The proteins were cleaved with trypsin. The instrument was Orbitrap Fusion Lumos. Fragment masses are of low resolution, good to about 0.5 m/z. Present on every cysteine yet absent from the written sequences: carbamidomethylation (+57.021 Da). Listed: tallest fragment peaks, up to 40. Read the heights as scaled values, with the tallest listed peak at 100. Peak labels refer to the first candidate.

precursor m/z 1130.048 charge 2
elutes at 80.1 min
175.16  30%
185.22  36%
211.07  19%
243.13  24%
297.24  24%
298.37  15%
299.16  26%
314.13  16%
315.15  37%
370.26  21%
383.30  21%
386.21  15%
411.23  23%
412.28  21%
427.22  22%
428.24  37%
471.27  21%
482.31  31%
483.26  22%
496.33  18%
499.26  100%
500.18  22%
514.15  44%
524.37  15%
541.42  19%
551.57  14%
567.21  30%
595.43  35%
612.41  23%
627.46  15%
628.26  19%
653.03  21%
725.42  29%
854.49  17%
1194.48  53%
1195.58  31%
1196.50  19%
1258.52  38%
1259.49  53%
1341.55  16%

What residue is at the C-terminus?
R = arginine.

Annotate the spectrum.
  175.16 y1
  185.22 b2
  314.13 b3
  411.23 b4-NH3
  427.22 y3
  428.24 b4
  471.27 a5
  482.31 b5-NH3
  496.33 y4-H2O
  499.26 b5
  500.18 b5 iso1
  514.15 y4
  612.41 b6
  627.46 y5
  725.42 b7
  854.49 b8
  1258.52 y11

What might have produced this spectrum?
ALENALLEFPGCAM[+15.9949]VISHDR
Certainty: 99%
Could also be: none found

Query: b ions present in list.
b2, b3, b4, b5, b6, b7 and b8.

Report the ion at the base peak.
The m/z 499.26 peak is b5, meaning the first 5 residues (ALENA), charge 1+.

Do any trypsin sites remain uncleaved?
No site was missed.